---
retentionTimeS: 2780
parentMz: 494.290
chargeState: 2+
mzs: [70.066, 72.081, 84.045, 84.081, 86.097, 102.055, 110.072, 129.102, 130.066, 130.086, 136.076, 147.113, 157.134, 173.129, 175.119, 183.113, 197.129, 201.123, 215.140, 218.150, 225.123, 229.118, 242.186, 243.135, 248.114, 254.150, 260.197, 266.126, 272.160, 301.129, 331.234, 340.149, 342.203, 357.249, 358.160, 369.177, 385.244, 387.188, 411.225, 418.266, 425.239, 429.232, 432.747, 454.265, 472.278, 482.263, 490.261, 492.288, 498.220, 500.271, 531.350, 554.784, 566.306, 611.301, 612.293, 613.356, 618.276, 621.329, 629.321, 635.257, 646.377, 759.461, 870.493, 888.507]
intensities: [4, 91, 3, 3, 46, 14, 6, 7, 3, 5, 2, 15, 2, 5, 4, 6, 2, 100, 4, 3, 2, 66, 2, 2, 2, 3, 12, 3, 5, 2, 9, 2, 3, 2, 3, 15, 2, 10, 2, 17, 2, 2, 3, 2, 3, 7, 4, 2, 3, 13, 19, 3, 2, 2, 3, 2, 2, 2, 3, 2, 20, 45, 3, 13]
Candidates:
#1 VELDISAIK (prob. 99%)
Formula: C44H78N10O15
Intensity explained: 81%
Bond coverage: 8 of 8
Protein: Lipid/polyisoprenoid-binding YceI-like domain-containing protein (FRAAL1996, Q0RP88)
Taxon: Frankia alni
Precursor neutral mass: 986.565 Da
Order taken from the database: none
Explained peaks: 147.113 [y1], 260.197 [y2], 331.234 [y3], 418.266 [y4], 531.350 [y5], 646.377 [y6], 759.461 [y7], 888.507 [y8], 229.118 [b2], 342.203 [b3], 129.102 [y1-H2O], 130.086 [y1-NH3], 242.186 [y2-H2O], 870.493 [y8-H2O], 201.123 [a2], 215.140 [EL-CO internal], 225.123 [EL-H2O internal], 243.135 [EL internal], 254.150 [ISA-H2O internal], 272.160 [ISA internal], 340.149 [ELD-H2O internal], 358.160 [ELD internal], 385.244 [ISAI internal], 387.188 [DISA internal], 429.232 [LDIS internal], 72.081 [immonium V], 84.045 [immonium E-H2O], 84.081 [immonium K-NH3], 86.097 [immonium L/I], 102.055 [immonium E]

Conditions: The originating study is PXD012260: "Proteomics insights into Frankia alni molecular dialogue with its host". Sample organism: Frankia alni ACN14a. Conditions of this sample: strain: ACN14a. Digestion enzyme: trypsin. What were the spectra measured on? Q Exactive.